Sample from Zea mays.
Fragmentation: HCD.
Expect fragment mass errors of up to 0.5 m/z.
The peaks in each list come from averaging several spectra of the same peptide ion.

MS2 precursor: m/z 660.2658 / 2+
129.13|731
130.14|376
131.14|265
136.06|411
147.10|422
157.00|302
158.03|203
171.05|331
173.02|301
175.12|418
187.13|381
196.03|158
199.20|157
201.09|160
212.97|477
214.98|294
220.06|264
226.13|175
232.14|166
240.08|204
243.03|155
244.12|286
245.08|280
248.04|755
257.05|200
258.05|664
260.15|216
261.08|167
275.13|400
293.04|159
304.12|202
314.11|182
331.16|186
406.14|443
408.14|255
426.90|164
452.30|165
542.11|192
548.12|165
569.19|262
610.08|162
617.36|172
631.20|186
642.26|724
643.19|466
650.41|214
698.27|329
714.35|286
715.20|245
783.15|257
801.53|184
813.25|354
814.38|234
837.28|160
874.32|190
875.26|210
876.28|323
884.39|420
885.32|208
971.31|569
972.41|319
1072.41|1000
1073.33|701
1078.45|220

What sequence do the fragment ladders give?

Converting the precursor at m/z 660.2658 (2+) to neutral mass gives 1318.517 Da.

From a start of water plus a proton (19.018), the y ions read from the C-terminal end:
y1 147.10: +128.08 = K/Q
y2 275.13: +128.03 = K/Q
y3 406.14: +131.01 = M
y4 569.19: +163.05 = Y
y5 698.27: +129.08 = E
y6 813.25: +114.98 = D
y7 884.39: +71.14 = A
y8 971.31: +86.92 = S
y9 1072.41: +101.10 = T
Delta (MH+ - last y): 247.11 = a stretch of undetermined residues

Putting the steps together: [247.11 Da]TSADEYM(K/Q)(K/Q). This is not a full sequence.

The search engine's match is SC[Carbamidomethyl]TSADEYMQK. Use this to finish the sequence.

247.11 Da is SC[Carbamidomethyl], whose residues add up to 247.063.
Its calculated mass is 1318.517 Da, and the precursor gives 1318.517.

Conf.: 0.99
Peak identities: 129.13 is y1-H2O; 136.06 is imm Y; 147.10 is y1; 220.06 is a2; 248.04 is b2; 257.05 is y2-H2O; 275.13 is y2; 331.16 is b3-H2O; 406.14 is y3; 408.14 is a4; 569.19 is y4; 698.27 is y5; 813.25 is y6; 814.38 is y6 M+1; 884.39 is y7; 885.32 is y7 M+1; 971.31 is y8; 972.41 is y8 M+1; 1072.41 is y9; 1073.33 is y9 M+1